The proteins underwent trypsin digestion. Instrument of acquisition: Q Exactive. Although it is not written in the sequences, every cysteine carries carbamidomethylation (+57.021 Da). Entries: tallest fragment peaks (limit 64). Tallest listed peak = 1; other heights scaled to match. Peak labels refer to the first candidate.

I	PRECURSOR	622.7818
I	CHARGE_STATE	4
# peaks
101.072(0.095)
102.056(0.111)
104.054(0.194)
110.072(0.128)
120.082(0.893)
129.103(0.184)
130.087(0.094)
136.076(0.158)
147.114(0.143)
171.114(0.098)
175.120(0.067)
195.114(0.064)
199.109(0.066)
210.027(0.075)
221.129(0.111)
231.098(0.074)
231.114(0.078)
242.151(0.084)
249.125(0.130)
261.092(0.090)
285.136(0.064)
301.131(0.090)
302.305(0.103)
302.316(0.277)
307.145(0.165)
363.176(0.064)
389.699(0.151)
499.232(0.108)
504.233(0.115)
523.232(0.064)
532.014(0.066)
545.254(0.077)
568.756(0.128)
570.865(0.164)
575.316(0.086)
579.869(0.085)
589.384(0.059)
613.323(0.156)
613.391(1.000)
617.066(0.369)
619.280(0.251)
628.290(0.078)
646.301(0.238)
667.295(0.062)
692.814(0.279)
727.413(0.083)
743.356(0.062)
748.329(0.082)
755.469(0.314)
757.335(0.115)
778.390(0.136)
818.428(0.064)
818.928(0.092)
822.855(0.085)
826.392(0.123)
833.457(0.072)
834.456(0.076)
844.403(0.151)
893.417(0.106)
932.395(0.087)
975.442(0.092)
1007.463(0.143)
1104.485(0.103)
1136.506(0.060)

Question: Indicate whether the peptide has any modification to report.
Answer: Yes, namely deamidation on N14.

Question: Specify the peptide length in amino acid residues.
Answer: Residue count: 20.

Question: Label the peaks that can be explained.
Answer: 102.056: E immonium, 104.054: M immonium, 110.072: H immonium, 120.082: F immonium, 129.103: y1-H2O, 130.087: y1-NH3, 136.076: Y immonium, 147.114: y1, 171.114: a2, 199.109: b2, 221.129: int. FT-CO, 231.098: int. TE, 231.114: int. FT-H2O, 249.125: int. FT, 261.092: int. ME, 285.136: int. HF, 301.131: int. YH, 307.145: y2, 363.176: b6-H2O++, 389.699: y6++, 499.232: b4, 504.233: y8++, 545.254: int. PYHF, 568.756: y9++, 619.280: y10++, 628.290: b5-H2O, 646.301: b5, 692.814: y11++, 743.356: b6, 748.329: y12-H2O++, 757.335: y12++, 778.390: y6, 822.855: y13++, 826.392: b7-H2O, 844.403: b7, 893.417: y7, 975.442: b8, 1007.463: y8, 1104.485: b9, 1136.506: y9

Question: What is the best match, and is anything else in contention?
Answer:
1) TPYHFPTMEFTENN(+0.98)DRTVCK (confidence 99%)

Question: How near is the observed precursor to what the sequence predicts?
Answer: Since the calculated m/z is 622.7782, the error works out to +5.9 ppm.

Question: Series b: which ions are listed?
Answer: b2, b4, b5, b6, b7, b8 and b9.

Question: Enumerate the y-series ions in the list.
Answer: y1, y2, y6, y7, y8, y9, y10, y11, y12 and y13.

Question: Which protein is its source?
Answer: Clusterin (CLU, P17697), residues 259 to 278.